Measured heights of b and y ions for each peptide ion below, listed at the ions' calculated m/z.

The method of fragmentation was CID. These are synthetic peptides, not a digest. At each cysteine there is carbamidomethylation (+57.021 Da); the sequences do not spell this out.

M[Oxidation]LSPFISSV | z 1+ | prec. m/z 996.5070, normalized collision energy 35
  [348.159, 0.05] = b3
  [405.234, 0.03] = y4
  [445.212, 0.10] = b4
  [592.280, 0.22] = b5
  [649.356, 1.00] = y6
  [705.364, 0.82] = b6
  [736.388, 0.30] = y7
  [792.396, 0.27] = b7
  [849.472, 0.01] = y8
  [879.428, 0.35] = b8

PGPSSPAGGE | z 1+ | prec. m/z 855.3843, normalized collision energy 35
  [262.103, 0.01] = y3
  [333.140, 0.01] = y4
  [339.166, 0.02] = b4
  [426.198, 0.16] = b5
  [430.193, 0.89] = y5
  [517.225, 0.33] = y6
  [523.251, 0.01] = b6
  [594.288, 0.10] = b7
  [604.257, 0.01] = y7
  [651.310, 0.09] = b8
  [701.310, 1.00] = y8
  [708.331, 0.13] = b9
  [758.332, 0.28] = y9

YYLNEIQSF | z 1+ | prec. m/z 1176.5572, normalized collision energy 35
  [381.177, 0.03] = y3
  [440.218, 0.07] = b3
  [494.261, 0.02] = y4
  [554.261, 0.10] = b4
  [623.304, 0.05] = y5
  [683.304, 0.53] = b5
  [737.346, 0.12] = y6
  [796.388, 1.00] = b6
  [850.430, 0.23] = y7
  [924.446, 0.86] = b7
  [1011.478, 0.66] = b8
  [1013.494, 0.02] = y8

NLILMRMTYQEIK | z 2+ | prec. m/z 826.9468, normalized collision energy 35
  [260.197, 0.16] = y2
  [341.218, 0.25] = b3
  [371.226, 0.12] = b6++
  [389.239, 0.10] = y3
  [436.746, 0.01] = b7++
  [454.302, 0.05] = b4
  [456.728, 0.02] = y7++
  [517.298, 0.09] = y4
  [534.779, 0.04] = y8++
  [568.801, 0.06] = b9++
  [585.343, 0.05] = b5
  [600.299, 0.05] = y9++
  [632.831, 0.02] = b10++
  [656.841, 0.10] = y10++
  [680.361, 0.22] = y5
  [697.352, 0.32] = b11++
  [713.383, 0.26] = y11++
  [741.444, 0.18] = b6
  [753.894, 0.08] = b12++
  [769.925, 0.08] = y12++
  [781.409, 0.32] = y6
  [872.484, 0.10] = b7
  [912.450, 0.11] = y7
  [973.532, 0.43] = b8
  [1068.551, 0.04] = y8
  [1136.595, 0.30] = b9
  [1199.591, 0.10] = y9
  [1264.654, 0.24] = b10
  [1312.675, 0.16] = y10
  [1393.697, 1.00] = b11
  [1425.759, 0.05] = y11
  [1506.781, 0.39] = b12

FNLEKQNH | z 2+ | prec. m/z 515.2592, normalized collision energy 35
  [156.077, 0.23] = y1
  [262.119, 1.00] = b2
  [263.640, 0.02] = y4++
  [270.120, 0.09] = y2
  [316.674, 0.04] = b5++
  [375.203, 0.29] = b3
  [384.704, 0.38] = y6++
  [398.178, 0.29] = y3
  [437.725, 0.09] = b7++
  [441.725, 0.55] = y7++
  [504.245, 0.21] = b4
  [526.273, 0.38] = y4
  [632.340, 0.11] = b5
  [655.316, 0.89] = y5
  [760.399, 0.11] = b6
  [768.400, 0.88] = y6
  [874.442, 0.32] = b7
  [882.443, 0.04] = y7

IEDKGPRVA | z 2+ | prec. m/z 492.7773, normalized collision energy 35
  [189.123, 0.03] = y2
  [243.134, 0.19] = b2
  [314.200, 0.11] = y6++
  [345.224, 0.02] = y3
  [358.161, 0.19] = b3
  [371.714, 1.00] = y7++
  [398.719, 0.14] = b7++
  [436.235, 0.25] = y8++
  [442.277, 0.29] = y4
  [448.253, 0.52] = b8++
  [486.256, 0.04] = b4
  [499.299, 0.90] = y5
  [543.277, 0.07] = b5
  [627.394, 0.28] = y6
  [742.421, 0.53] = y7
  [796.431, 0.05] = b7
  [871.463, 0.05] = y8